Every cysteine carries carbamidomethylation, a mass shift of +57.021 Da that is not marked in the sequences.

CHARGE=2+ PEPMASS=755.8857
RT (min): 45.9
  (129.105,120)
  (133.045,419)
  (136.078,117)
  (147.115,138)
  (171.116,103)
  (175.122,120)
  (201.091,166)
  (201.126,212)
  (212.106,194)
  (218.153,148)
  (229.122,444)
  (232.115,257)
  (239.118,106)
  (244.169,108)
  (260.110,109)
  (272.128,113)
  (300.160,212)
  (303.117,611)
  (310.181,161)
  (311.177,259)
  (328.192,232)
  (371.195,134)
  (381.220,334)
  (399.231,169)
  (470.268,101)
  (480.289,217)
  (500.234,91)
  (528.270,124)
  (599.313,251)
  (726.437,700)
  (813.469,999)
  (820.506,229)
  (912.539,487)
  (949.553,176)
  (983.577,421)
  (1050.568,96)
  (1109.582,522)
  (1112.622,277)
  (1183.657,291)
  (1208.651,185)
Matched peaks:
* 147.115 = y1+ +K
* 218.153 = y2+ +A
* 381.220 = y3+ +Y
* 480.289 = y4+ +V
* 820.506 = y8+
* 949.553 = y9+ +E
* 1109.582 = y10+ +C
* 1208.651 = y11+ +V
* 303.117 = b3+ +AAC
* 129.105 = y1-H2O+
* 201.126 = y2-NH3+
* 371.195 = internal EGAL
* 133.045 = C(cam) immonium
* 136.078 = Y immonium
Sequence: AACVCEGALVVYAK
Estimated probability: 0.99
PTMs: only the fixed ones | Elemental formula: C65H107N17O20S2 | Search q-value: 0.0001 | Source protein: Ribonuclease 3 (rnc, A0A2X0QH57) | Observed mass: 1509.757 Da | Order taken from the database: A1-C3, G7-V10

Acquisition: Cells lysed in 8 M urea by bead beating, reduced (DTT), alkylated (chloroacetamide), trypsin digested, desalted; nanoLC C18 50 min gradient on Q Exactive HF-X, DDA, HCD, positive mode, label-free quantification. The sample: material: bacterial cells; medium: meat simulation medium; time: exponential growth phase. The proteins had been digested by trypsin. Mass spectrometer: Q Exactive HF-X. Fragmentation method: HCD.